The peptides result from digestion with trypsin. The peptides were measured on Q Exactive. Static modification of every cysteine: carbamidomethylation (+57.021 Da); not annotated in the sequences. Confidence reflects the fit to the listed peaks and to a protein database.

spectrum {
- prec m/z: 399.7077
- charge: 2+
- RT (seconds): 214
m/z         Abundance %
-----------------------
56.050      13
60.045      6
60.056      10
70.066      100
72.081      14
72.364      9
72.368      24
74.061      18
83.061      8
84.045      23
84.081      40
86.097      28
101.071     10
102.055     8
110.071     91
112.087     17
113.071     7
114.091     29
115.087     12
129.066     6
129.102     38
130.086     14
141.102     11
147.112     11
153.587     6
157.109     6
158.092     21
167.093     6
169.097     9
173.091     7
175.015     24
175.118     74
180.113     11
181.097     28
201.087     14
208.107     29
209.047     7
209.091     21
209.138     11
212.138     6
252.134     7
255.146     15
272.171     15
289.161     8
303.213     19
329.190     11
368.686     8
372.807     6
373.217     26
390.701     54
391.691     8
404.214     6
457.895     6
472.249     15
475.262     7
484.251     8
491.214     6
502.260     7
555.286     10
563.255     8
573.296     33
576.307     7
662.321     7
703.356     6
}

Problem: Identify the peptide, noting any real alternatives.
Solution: QPAETPR (firm)

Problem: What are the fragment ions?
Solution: 70.066 imm. P, 74.061 imm. T, 84.045 imm. E-H2O, 101.071 a1, 102.055 imm. E, 112.087 imm. R-NH3, 157.109 y1-H2O, 158.092 y1-NH3, 175.118 y1, 208.107 b2-H2O, 209.091 b2-NH3, 255.146 y2-NH3, 272.171 y2, 373.217 y3, 390.701 prec-H2O++, 484.251 y4-H2O, 502.260 y4, 555.286 y5-H2O, 573.296 y5

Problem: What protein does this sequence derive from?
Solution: TniQ domain-containing protein (NITMOv2_0117, A0A0K2G7H6), residues 325 to 331.